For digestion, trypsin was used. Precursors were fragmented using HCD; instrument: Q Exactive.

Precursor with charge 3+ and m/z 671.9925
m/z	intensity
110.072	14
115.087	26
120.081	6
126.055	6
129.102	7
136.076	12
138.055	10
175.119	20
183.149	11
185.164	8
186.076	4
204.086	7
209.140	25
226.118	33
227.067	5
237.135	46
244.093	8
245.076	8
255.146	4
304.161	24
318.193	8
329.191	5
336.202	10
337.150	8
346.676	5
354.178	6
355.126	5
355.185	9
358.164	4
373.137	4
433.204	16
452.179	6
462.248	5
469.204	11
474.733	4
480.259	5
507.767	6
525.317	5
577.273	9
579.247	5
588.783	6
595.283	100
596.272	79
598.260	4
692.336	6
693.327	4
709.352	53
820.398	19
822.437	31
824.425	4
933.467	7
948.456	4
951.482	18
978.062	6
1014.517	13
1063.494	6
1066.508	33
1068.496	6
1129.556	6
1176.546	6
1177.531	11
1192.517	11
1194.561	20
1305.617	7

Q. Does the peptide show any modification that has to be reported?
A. Nope.

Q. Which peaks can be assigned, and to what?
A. 175.119 -> y1, 304.161 -> y2, 433.204 -> y3, 596.272 -> y4, 709.352 -> y5, 355.185 -> y5^2, 822.437 -> y6, 951.482 -> y7, 1066.508 -> y8, 1194.561 -> y9, 237.135 -> b2, 336.202 -> b3, 480.259 -> b5, 595.283 -> b6, 692.336 -> b7, 346.676 -> b7^2, 820.398 -> b8, 948.456 -> b9, 474.733 -> b9^2, 1063.494 -> b10, 1192.517 -> b11, 1305.617 -> b12, 579.247 -> y4-NH3, 933.467 -> y7-H2O, 1176.546 -> y9-H2O, 1177.531 -> y9-NH3, 588.783 -> y9-H2O^2, 318.193 -> b3-H2O, 462.248 -> b5-H2O, 577.273 -> b6-H2O, 209.140 -> a2, 226.118 -> internal PQ, 227.067 -> internal DE-H2O, 244.093 -> internal QD, 245.076 -> internal DE, 354.178 -> internal PQQ, 355.126 -> internal QDE-H2O, 358.164 -> internal DEL, 373.137 -> internal QDE, 469.204 -> internal DPQQ, 110.072 -> imm(H), 136.076 -> imm(Y)

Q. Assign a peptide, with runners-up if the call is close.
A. HVVGSDPQQDELIYEER - 99%

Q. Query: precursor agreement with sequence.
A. The calculated m/z equals 671.9886; accordingly, the error equals +5.8 ppm.

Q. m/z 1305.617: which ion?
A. m/z 1305.617 represents b12, namely the first 12 residues (HVVGSDPQQDEL), charge 1+.

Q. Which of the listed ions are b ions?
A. b2, b3, b5, b6, b7, b8, b9, b10, b11 and b12.

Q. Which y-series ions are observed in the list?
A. y1, y2, y3, y4, y5, y6, y7, y8 and y9.